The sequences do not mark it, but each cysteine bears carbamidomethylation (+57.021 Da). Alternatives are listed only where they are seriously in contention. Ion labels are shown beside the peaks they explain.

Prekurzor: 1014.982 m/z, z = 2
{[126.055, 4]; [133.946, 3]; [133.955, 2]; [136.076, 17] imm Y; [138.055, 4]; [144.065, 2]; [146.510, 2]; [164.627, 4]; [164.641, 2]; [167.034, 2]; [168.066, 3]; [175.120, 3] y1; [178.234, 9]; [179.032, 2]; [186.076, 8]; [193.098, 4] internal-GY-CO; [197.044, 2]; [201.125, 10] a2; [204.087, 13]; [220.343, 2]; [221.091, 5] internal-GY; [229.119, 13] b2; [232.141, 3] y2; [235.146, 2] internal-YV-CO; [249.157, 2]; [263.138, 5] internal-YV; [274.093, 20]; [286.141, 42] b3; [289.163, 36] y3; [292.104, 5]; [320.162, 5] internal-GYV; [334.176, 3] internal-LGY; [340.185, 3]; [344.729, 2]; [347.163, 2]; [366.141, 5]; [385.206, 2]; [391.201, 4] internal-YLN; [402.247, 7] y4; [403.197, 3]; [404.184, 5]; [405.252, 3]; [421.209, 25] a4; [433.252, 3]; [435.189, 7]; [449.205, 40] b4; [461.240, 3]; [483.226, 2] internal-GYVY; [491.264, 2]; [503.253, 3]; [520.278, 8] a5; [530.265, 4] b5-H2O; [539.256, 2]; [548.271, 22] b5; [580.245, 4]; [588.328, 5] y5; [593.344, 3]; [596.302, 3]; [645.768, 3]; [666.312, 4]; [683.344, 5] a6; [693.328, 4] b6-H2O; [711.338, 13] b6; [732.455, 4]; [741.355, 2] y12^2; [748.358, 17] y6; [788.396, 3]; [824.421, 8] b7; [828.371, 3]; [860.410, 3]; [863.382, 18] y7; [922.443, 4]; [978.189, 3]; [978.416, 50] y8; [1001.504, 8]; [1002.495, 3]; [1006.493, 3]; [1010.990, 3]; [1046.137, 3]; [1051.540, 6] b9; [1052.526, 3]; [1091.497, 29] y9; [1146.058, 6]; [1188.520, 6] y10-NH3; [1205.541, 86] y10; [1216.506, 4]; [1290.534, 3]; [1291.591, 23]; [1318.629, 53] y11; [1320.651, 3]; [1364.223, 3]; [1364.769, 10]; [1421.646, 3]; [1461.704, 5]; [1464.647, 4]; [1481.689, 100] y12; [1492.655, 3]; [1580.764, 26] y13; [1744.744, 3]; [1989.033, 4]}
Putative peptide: DLGYVYLNIDDCWIGGR
Conf.: 99%
Elemental formula: C91H133N23O28S
Theoretical neutral mass: 2027.9411 Da
Intensity explained: 72%
Protein match: Alpha-N-acetylgalactosaminidase (Naga, Q9QWR8)
Protein's organism: Mus musculus

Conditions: organism=Mus musculus. Sample details: strain: MIN6; material: small extracellular vesicles from beta cells. Protease for the digest: trypsin. Precursors were fragmented using HCD; instrument: Orbitrap Fusion Lumos.